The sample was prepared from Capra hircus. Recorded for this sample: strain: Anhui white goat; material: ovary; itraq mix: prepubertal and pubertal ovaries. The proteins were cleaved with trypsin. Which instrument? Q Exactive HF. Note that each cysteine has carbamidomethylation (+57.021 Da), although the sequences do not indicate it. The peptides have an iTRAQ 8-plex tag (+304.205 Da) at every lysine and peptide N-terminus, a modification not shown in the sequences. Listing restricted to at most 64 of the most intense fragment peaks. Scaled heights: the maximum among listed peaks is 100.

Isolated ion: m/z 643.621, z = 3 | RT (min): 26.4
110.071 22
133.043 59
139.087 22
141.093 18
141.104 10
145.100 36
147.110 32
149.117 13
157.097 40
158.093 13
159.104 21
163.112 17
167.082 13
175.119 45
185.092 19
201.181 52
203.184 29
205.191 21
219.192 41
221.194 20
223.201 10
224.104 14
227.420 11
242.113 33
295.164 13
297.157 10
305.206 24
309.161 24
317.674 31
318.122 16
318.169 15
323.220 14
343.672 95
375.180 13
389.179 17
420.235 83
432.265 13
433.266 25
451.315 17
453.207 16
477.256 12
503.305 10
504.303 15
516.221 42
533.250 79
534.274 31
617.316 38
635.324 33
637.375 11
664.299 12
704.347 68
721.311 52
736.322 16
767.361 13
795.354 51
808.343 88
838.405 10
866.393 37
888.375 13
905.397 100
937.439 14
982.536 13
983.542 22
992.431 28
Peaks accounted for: 175.119 is y1 +R, 533.250 is y4 +PTC, 664.299 is y5 +M, 721.311 is y6 +G, 808.343 is y7 +S, 905.397 is y8 +P, 453.207 is y8(2+), 992.431 is y9 +S, 420.235 is b1 +N[Deamidated], 477.256 is b2 +G, 534.274 is b3 +G, 635.324 is b4 +T, 795.354 is b5 +C, 866.393 is b6 +A, 937.439 is b7 +A, 158.093 is y1-NH3, 318.122 is y2-NH3, 516.221 is y4-NH3, 888.375 is y8-NH3, 617.316 is b4-H2O, 767.361 is a5, 838.405 is a6, 157.097 is internal SP-CO, 167.082 is internal SP-H2O, 185.092 is internal SP, 224.104 is internal PSG-H2O, 242.113 is internal PSG, 133.043 is imm. C(cam)
Rank 1: N[Deamidated]GGTCAASPSGMPTCR
Reliability: 0.99
PTMs: deamidation on N1; Chemical formula: C68[13C]7H125N24[15N]O28S3; Share of listed intensity explained: 54%; Bond coverage: 13 of 15; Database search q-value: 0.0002; Source protein: EGF-like domain-containing protein (A0A8C2SDL6); Location: 389-404; Organism: Capra hircus; Measured neutral mass: 1927.841 Da